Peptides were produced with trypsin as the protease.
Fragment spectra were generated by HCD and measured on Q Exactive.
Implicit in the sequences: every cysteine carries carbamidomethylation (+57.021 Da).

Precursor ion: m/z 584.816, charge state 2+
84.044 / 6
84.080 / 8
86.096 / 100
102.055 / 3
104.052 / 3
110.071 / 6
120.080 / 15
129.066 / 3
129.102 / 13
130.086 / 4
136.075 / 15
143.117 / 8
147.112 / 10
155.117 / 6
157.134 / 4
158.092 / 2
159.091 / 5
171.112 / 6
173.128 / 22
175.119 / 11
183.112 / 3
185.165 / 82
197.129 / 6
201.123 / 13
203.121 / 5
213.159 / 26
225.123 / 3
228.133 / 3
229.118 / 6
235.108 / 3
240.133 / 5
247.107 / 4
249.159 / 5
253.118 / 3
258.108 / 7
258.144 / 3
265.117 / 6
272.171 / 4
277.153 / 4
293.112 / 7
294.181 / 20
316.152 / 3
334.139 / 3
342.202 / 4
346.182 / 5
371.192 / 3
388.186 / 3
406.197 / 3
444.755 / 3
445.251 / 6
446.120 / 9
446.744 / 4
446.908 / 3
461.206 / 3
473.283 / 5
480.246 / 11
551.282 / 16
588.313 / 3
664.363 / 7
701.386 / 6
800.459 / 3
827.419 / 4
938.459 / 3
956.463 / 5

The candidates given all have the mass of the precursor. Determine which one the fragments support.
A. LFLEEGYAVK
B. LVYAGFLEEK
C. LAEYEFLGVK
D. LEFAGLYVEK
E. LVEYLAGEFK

LVEYLAGEFK, candidate E.

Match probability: 99%
Peak labels:
147.112: y1
294.181: y2
480.246: y4
551.282: y5
664.363: y6
827.419: y7
956.463: y8
213.159: b2
342.202: b3
129.102: y1-H2O
130.086: y1-NH3
277.153: y2-NH3
406.197: y3-NH3
938.459: y8-H2O
185.165: a2
129.066: internal AG
201.123: internal VE-CO
229.118: internal VE
258.108: internal AGE
265.117: internal EY-CO
293.112: internal EY
334.139: internal GEF
371.192: internal LAGE
84.044: E-H2O immonium
84.080: K-NH3 immonium
86.096: L/I immonium
102.055: E immonium
120.080: F immonium
136.075: Y immonium